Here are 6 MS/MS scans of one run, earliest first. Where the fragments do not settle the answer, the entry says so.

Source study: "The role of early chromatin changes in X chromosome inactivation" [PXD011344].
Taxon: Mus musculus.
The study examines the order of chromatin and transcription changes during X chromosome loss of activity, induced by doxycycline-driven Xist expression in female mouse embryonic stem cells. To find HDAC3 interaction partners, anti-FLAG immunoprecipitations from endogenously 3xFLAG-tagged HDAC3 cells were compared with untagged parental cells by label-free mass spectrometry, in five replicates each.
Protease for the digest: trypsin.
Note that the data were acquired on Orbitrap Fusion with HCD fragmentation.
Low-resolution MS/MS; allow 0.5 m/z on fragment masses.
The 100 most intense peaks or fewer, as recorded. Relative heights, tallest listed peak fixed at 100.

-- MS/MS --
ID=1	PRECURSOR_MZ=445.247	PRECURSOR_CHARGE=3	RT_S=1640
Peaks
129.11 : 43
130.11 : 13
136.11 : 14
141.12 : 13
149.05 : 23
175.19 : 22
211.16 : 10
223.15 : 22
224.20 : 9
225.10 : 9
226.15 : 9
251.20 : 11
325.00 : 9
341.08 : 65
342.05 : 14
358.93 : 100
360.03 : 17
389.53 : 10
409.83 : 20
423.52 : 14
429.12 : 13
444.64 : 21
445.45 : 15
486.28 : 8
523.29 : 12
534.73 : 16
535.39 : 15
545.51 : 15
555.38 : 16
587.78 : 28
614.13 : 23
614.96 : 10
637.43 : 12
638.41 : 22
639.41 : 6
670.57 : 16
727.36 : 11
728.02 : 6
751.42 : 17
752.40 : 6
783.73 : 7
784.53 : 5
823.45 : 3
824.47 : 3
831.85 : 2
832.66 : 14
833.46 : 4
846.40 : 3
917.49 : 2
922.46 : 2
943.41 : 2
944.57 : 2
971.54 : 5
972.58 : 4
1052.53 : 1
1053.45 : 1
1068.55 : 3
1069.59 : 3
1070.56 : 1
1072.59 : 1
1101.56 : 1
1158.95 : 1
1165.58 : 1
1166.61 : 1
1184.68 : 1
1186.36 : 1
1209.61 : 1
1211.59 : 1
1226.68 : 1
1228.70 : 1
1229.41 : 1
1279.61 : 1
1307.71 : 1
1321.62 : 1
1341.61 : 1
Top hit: FNESQIKQALR - 0.45; alternatively another sequence or form - 0.55
Identified fragments: y1 at 175.19 | y3-H2O at 341.08 | y7++ at 429.12 | y9 at 1072.59

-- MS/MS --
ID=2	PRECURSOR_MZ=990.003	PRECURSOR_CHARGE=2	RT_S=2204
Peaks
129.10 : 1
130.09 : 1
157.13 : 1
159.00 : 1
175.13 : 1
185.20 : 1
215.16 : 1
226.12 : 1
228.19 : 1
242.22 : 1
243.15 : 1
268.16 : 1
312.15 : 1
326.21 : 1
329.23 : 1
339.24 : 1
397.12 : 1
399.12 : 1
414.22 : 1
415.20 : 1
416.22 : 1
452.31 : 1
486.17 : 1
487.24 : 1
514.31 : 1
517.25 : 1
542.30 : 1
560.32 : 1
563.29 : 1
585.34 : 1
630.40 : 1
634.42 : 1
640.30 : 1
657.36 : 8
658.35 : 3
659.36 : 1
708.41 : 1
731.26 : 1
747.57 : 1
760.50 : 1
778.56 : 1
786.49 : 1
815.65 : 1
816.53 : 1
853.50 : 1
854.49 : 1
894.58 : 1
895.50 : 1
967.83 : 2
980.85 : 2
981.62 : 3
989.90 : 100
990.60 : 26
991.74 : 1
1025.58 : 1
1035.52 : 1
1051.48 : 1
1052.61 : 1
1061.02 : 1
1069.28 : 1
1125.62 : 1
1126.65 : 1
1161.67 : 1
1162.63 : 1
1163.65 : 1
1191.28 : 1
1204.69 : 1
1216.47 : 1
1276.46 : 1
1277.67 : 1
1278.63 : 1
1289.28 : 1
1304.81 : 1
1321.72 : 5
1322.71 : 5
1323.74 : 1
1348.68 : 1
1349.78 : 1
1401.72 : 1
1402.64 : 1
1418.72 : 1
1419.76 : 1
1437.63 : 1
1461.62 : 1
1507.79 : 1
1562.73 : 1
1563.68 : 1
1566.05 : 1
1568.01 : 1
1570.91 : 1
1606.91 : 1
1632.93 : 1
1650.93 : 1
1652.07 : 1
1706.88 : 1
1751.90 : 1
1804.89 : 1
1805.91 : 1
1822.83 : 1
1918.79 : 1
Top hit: unassigned

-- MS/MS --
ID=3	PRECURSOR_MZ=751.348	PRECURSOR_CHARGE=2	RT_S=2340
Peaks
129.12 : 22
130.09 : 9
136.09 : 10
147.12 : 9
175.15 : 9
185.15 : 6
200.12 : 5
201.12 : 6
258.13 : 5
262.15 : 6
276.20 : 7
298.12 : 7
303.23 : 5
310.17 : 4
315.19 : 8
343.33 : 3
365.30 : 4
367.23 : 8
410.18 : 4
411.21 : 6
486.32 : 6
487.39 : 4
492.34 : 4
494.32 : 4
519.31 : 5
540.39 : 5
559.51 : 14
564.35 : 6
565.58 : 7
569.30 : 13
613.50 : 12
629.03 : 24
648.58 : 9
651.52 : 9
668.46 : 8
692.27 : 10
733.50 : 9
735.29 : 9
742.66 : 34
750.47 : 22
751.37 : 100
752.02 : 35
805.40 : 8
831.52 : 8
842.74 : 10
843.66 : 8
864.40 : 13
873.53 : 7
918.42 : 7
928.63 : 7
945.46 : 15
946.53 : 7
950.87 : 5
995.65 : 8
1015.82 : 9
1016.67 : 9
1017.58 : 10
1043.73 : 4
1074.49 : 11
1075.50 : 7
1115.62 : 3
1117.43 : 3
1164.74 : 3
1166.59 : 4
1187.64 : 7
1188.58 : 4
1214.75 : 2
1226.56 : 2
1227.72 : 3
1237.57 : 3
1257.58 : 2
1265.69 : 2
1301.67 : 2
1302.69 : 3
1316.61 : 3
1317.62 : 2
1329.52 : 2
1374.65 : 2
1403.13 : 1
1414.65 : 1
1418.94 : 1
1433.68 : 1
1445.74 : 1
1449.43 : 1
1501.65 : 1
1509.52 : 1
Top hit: QGELENYVSDGYK - 0.99
Theoretical neutral mass: 1500.6733 Da
Identified fragments: y1-H2O at 129.12 | imm. Y at 136.09 | y1 at 147.12 | b3-NH3 at 298.12 | y2 at 310.17 | b3 at 315.19 | y3 at 367.23 | b4-H2O at 410.18 | b4-NH3 at 411.21 | b5-NH3 at 540.39 | y5 at 569.30 | y6 at 668.46 | precursor-H2O++ at 742.66 | y7 at 831.52 | y8 at 945.46 | y8 M+1 at 946.53 | y9 at 1074.49 | y9 M+1 at 1075.50 | b10-H2O at 1117.43 | y10 at 1187.64 | y10 M+1 at 1188.58 | y11 at 1316.61 | y11 M+1 at 1317.62

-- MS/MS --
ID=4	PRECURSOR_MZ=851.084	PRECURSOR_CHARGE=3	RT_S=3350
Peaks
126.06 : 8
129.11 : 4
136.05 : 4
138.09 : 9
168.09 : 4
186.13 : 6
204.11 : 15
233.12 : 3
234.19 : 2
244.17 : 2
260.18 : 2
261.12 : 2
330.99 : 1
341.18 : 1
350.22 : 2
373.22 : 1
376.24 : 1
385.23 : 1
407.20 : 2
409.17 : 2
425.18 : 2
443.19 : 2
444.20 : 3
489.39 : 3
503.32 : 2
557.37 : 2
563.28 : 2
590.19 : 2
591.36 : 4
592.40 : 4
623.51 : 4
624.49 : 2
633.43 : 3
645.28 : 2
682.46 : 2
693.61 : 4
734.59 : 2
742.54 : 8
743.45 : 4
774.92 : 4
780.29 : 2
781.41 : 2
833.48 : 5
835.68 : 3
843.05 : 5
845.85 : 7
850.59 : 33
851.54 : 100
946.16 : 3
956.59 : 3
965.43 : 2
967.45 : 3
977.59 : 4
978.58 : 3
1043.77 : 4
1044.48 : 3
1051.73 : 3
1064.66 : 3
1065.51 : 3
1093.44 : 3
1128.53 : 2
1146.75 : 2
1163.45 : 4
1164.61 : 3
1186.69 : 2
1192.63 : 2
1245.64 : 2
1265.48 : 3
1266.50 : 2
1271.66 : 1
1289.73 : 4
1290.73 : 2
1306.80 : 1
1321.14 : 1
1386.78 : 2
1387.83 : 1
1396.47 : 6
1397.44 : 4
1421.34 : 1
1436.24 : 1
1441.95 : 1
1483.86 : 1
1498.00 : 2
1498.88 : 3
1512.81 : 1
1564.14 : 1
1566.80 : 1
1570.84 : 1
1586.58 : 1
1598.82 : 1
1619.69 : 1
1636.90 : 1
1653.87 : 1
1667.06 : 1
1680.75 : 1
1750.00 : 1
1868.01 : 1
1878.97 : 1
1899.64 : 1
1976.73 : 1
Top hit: EMSDLNKYSPPPQSPELYVAASK - 0.90
Theoretical neutral mass: 2550.2312 Da
Identified fragments: y1-H2O at 129.11 | imm. Y at 136.05 | a2 at 233.12 | y4 at 376.24 | y9++ at 489.39 | y12++ at 645.28 | y14++ at 742.54 | y9 at 977.59 | y10 at 1064.66 | y11 at 1192.63 | y12 at 1289.73 | y12 M+1 at 1290.73 | y13 at 1386.78 | y13 M+1 at 1387.83 | y14 at 1483.86 | y15 at 1570.84

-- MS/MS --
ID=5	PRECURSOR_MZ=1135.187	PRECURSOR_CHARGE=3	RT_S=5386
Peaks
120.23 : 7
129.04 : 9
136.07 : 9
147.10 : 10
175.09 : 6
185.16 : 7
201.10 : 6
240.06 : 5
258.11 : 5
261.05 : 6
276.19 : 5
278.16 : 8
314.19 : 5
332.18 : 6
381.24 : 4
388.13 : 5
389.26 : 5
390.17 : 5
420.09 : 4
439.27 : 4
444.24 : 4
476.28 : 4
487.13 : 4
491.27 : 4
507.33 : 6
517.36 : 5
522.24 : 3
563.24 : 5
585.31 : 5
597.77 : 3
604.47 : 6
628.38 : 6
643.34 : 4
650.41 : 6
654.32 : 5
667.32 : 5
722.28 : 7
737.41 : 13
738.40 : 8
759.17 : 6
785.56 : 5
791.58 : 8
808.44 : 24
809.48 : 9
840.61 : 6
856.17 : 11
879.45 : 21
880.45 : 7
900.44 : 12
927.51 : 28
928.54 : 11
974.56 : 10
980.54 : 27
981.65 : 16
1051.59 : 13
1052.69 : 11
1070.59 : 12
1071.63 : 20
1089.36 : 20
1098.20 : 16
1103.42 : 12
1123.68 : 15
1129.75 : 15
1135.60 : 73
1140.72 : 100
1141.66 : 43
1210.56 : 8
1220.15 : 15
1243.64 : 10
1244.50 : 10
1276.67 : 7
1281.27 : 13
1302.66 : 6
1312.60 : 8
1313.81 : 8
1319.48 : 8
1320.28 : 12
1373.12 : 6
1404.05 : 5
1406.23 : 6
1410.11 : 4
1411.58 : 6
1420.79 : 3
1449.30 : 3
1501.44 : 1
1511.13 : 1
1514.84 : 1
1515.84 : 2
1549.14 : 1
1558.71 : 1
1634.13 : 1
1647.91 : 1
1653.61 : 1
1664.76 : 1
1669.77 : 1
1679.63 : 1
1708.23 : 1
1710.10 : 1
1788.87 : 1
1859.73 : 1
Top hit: no reliable match

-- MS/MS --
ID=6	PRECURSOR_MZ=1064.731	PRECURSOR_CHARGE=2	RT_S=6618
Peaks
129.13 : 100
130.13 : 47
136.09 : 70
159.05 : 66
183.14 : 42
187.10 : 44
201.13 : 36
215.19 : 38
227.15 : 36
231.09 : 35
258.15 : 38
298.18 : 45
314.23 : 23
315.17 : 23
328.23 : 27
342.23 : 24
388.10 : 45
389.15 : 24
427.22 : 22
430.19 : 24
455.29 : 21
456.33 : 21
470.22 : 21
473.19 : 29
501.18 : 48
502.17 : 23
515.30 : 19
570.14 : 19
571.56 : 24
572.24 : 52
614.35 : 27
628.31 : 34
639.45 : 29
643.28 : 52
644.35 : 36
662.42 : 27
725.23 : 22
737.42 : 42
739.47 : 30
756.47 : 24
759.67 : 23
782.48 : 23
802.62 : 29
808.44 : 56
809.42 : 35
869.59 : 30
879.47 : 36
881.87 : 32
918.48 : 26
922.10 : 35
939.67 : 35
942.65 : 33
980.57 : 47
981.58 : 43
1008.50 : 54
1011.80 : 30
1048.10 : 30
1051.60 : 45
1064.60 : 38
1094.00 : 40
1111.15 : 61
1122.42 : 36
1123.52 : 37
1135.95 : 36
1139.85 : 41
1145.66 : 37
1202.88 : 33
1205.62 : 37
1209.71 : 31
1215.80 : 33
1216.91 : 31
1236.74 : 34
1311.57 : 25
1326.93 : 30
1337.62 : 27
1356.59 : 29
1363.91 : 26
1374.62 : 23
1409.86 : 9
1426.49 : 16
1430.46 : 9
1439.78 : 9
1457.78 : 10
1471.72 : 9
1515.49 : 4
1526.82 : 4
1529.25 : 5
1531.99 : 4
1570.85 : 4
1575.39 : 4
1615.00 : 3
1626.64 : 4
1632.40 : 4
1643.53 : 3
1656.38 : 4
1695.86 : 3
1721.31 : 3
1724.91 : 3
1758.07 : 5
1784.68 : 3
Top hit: none found